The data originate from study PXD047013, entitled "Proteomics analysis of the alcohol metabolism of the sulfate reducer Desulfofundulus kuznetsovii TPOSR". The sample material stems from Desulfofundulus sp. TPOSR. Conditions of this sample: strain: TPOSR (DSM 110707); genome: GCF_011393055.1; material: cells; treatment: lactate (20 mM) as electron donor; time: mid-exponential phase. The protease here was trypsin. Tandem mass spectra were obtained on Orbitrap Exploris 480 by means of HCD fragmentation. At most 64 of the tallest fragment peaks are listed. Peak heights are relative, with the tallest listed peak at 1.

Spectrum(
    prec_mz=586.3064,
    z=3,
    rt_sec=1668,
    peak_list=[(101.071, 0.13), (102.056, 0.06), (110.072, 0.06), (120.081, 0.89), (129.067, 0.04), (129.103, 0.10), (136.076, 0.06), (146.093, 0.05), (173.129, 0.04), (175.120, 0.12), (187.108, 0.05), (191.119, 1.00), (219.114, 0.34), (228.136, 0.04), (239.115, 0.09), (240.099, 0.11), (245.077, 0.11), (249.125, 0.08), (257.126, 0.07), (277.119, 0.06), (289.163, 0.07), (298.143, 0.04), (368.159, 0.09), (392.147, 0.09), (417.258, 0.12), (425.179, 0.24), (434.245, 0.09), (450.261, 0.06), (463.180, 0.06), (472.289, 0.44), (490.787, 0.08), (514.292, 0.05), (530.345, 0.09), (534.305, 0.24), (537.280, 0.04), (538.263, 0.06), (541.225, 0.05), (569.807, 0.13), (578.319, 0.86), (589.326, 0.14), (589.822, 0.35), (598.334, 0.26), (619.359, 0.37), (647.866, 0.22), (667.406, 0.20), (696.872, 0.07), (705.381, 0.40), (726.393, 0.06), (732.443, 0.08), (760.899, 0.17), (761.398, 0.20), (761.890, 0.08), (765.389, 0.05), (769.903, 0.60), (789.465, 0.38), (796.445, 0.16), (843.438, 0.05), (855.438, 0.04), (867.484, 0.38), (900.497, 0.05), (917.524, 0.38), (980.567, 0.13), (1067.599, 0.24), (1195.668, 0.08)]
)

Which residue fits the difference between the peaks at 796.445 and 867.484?
The spacing of 71.039 matches alanine (A), whose residue mass is 71.037.

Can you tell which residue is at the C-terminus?
R = arginine.

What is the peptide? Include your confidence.
1. AFEDVQSIAEHLKNR (high)

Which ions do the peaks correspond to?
[(175.120, "y1"), (289.163, "y2"), (417.258, "y3"), (530.345, "y4"), (667.406, "y5"), (796.445, "y6"), (867.484, "y7"), (434.245, "y7^2+"), (980.567, "y8"), (490.787, "y8^2+"), (1067.599, "y9"), (534.305, "y9^2+"), (1195.668, "y10"), (598.334, "y10^2+"), (647.866, "y11^2+"), (705.381, "y12^2+"), (769.903, "y13^2+"), (843.438, "y14^2+"), (219.114, "b2"), (463.180, "b4"), (589.326, "y10-H2O^2+"), (589.822, "y10-NH3^2+"), (696.872, "y12-NH3^2+"), (760.899, "y13-H2O^2+"), (191.119, "a2"), (228.136, "internal-VQ"), (245.077, "internal-ED"), (249.125, "internal-FE-CO"), (277.119, "internal-FE"), (392.147, "internal-FED"), (101.071, "imm Q"), (102.056, "imm E"), (110.072, "imm H"), (120.081, "imm F"), (761.398, "y13-H2O^2+ iso1")]

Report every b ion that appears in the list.
b2 and b4.

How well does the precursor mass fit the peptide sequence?
The deviation from the calculated m/z of 586.3041 is +4.0 ppm.

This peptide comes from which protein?
Cell division protein SepF (sepF, A0A1M6CFT1, Desulfofundulus thermosubterraneus), residues 61 to 75.